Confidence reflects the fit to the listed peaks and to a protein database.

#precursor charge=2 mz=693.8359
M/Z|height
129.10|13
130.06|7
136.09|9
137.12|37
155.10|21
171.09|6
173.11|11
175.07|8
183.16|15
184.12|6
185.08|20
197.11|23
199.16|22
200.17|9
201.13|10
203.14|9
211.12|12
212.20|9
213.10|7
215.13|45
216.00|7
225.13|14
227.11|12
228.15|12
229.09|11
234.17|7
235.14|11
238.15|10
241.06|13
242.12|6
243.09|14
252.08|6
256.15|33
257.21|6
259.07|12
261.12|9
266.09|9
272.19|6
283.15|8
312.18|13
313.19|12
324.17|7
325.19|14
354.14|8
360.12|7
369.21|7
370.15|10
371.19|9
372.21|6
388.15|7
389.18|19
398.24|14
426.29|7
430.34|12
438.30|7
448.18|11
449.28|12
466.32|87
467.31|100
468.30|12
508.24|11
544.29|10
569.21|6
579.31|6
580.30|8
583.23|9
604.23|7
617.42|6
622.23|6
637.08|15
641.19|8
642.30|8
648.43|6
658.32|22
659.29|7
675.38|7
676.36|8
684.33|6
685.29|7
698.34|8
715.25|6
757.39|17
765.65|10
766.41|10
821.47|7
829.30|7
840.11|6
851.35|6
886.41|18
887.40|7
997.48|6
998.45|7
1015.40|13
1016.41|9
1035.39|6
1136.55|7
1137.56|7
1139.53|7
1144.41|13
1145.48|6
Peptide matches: {"ELEEEVNNFQK[Label:13C(6)15N(2)]": "firm"}
Mods: a heavy SILAC label on K11
Calculated monoisotopic mass: 1385.6554 Da
Precursor neutral mass: 1385.657 Da
Peaks accounted for: 137.12 = y_1-H2O | 155.10 = y_1 | 215.13 = a_2 | 225.13 = b_2-H2O | 243.09 = b_2 | 266.09 = y_2-NH3 | 283.15 = y_2 | 354.14 = b_3-H2O | 430.34 = y_3 | 508.24 = y_8(2+) | 544.29 = y_4 | 658.32 = y_5 | 659.29 = y_5 13C | 757.39 = y_6 | 886.41 = y_7 | 887.40 = y_7 13C | 997.48 = y_8-H2O | 998.45 = y_8-NH3 | 1015.40 = y_8 | 1016.41 = y_8 13C | 1144.41 = y_9 | 1145.48 = y_9 13C

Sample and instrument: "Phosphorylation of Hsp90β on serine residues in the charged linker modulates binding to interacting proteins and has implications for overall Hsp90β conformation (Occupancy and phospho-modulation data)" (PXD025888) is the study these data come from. Sample: Homo sapiens. The data come from Orbitrap Fusion. The fragment scans are low resolution (about ±0.5 m/z).